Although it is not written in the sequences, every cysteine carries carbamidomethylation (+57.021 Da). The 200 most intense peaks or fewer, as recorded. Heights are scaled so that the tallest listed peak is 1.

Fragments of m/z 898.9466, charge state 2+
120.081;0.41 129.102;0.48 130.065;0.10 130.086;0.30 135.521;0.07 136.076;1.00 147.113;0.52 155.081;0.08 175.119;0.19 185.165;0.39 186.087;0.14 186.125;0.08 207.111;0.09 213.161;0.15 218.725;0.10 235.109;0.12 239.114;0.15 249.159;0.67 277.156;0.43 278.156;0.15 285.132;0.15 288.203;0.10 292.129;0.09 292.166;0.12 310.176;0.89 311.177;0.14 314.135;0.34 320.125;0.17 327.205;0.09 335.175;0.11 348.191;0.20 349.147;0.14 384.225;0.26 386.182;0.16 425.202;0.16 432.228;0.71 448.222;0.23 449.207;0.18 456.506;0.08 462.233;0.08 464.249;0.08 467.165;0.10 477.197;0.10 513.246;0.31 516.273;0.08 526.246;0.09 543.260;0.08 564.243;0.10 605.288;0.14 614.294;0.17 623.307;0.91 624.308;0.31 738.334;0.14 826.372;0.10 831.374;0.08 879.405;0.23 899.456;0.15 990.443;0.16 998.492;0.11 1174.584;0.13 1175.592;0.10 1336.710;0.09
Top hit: LYANVTHFLDPTDYK, 0.99
Precursor mass error: +0.3 ppm
Explained intensity: 67%
Cleavages seen: 10 of 14
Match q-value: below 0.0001
Protein match: Lipoprotein (PMI1165, B4EVV2)
Neutral mass: 1795.879 Da
Residues whose order the peaks leave open: L1-Y2, V5-H7, F8-L9
Peak assignments: 120.081 Imm-F, 129.102 y1-H2O, 130.086 y1-NH3, 136.076 Imm-Y, 147.113 y1, 186.087 int(AN), 235.109 int(YA), 239.114 int(TH), 249.159 a2, 277.156 b2, 278.156 b2 isotope, 285.132 int(HF), 292.166 y2-H2O, 310.176 y2, 311.177 y2 isotope, 314.135 int(DPT), 348.191 b3, 386.182 int(THF), 425.202 y3, 448.222 int(YANV), 462.233 b4, 477.197 int(PTDY), 513.246 int(HFLD), 526.246 y4, 605.288 y5-H2O, 623.307 y5, 624.308 y5 isotope, 738.334 y6, 998.492 y8, 1174.584 b10, 1175.592 b10 isotope

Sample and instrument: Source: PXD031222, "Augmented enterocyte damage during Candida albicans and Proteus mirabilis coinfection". The study covers Candida albicans and Proteus mirabilis HI4320. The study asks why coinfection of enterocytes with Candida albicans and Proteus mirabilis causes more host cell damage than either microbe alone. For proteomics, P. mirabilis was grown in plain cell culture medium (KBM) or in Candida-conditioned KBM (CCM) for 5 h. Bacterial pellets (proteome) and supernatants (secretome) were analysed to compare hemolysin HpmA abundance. Sample conditions: strain: HI4320; medium: KBM cell culture medium; treatment: none (unconditioned medium); time: 5 h. Protease used: trypsin. Recorded on Q Exactive HF.